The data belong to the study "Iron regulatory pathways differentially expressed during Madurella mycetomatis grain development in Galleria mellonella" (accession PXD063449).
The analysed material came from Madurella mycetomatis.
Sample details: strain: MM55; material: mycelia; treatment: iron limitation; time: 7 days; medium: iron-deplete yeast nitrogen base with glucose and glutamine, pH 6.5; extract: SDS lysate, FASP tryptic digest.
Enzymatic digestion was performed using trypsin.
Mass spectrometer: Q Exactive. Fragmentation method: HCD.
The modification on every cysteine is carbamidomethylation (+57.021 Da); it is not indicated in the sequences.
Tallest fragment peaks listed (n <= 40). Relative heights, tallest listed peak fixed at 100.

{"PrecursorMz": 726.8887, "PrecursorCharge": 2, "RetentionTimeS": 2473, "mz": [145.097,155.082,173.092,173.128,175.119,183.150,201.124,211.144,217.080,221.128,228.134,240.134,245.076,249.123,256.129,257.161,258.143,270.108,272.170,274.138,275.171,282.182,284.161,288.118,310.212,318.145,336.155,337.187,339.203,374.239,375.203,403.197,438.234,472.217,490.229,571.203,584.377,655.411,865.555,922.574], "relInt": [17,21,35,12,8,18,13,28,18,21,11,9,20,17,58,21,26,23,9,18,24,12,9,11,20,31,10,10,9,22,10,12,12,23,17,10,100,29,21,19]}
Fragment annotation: 275.171 -> y2 +QK, 374.239 -> y3 +V, 584.377 -> y5 +PL, 655.411 -> y6 +A, 865.555 -> y8 +PL, 922.574 -> y9 +G, 173.092 -> b2 +AT, 288.118 -> b3 +D, 257.161 -> y2-H2O, 258.143 -> y2-NH3, 155.082 -> b2-H2O, 270.108 -> b3-H2O, 571.203 -> b6-NH3, 145.097 -> a2, 183.150 -> internal-PL-CO, 211.144 -> internal-PL, 217.080 -> internal-TD, 228.134 -> internal-VQ, 245.076 -> internal-DE, 282.182 -> internal-PLA, 310.212 -> internal-PLV, 339.203 -> internal-GPLA
Call: ATDENGPLAPLVQK
Confidence: 99%
Modified residues: none
Chemical formula: C63H105N17O22
Calculated mass: 1451.7620 Da
Mass error: +0.6 ppm